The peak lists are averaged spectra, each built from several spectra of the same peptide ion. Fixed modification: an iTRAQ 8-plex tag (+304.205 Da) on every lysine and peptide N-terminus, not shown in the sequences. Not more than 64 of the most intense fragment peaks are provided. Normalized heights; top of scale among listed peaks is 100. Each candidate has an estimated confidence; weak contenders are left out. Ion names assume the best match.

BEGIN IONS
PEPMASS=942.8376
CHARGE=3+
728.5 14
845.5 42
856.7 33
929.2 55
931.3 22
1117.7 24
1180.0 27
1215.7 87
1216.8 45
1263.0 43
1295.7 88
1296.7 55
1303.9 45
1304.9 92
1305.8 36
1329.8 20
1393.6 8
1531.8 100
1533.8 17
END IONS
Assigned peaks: 856.7 = y4; 1295.7 = y8; 845.5 = b5; 1215.7 = b9; 1329.8 = b10 +N; 1531.8 = b12 +SD; 929.2 = b15 2+ +PEV; 1393.6 = y9-NH3; 728.5 = b4-H2O; 1180.0 = b19-H2O 2+ or b19-NH3 2+; 1216.8 = b9 M+1; 1296.7 = y8 M+1
Possible sequences:
  LVNDVGDVVNSDPEVNEYLK: probable
PTMs: only the fixed ones | Elemental formula: C110[13C]14H200N30[15N]2O42 | Calculated mass: 2825.4908 Da | Source protein: Alpha-glucan phosphorylase 2, cytosolic (PHS2, Q9SD76) | Residues: 629-648 | Species: Arabidopsis thaliana | Order not fixed by the main ion series: L1-V5, G6-V9, S11-D12, P13-V15, E17-K20

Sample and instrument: Origin (species): Arabidopsis thaliana. Ions fragmented via CID. Fragment tolerance: 0.5 m/z.